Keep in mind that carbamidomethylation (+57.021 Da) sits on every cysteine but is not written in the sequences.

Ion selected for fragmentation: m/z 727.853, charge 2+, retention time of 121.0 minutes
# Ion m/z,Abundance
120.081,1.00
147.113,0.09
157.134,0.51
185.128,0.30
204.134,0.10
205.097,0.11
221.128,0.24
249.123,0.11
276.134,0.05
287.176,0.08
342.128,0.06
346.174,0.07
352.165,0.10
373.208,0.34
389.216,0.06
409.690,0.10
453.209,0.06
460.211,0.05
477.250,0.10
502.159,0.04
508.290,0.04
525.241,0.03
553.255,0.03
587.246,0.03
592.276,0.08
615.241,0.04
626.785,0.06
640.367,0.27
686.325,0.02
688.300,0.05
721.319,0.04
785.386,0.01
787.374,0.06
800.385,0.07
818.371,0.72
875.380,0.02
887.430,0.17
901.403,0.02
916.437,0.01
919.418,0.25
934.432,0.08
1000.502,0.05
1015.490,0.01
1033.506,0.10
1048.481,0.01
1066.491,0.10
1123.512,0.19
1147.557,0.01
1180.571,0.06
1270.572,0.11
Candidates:
* AIFGFTPEDCLGK (near certain, 99%)
Calculated mass: 1453.6912 Da
Explained intensity: 74%
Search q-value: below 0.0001
Measured neutral mass: 1453.691 Da
Residues the ladder does not order: A1-I2, C10-L11
Peak labels: 147.113 y1 | 204.134 y2 | 477.250 y4 | 592.276 y5 | 721.319 y6 | 818.371 y7 | 409.690 y7^2 | 919.418 y8 | 460.211 y8^2 | 1066.491 y9 | 1123.512 y10 | 1270.572 y11 | 185.128 b2 | 389.216 b4 | 901.403 y8-18 | 1048.481 y9-18 | 553.255 y10-18^2 | 626.785 y11-18^2 | 157.134 a2 | 205.097 internal FG | 221.128 internal FT-28 | 249.123 internal FT | 342.128 internal PED | 346.174 internal FTP | 352.165 internal FGF | 502.159 internal PEDC | 615.241 internal PEDCL | 120.081 F immonium

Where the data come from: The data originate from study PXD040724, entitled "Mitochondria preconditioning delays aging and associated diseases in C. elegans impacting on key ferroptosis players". The biological material was derived from Caenorhabditis elegans. Experimental condition: material: whole worms; extract: tryptic digest of worm lysate. Digestion: trypsin. Note that the instrument was Q Exactive.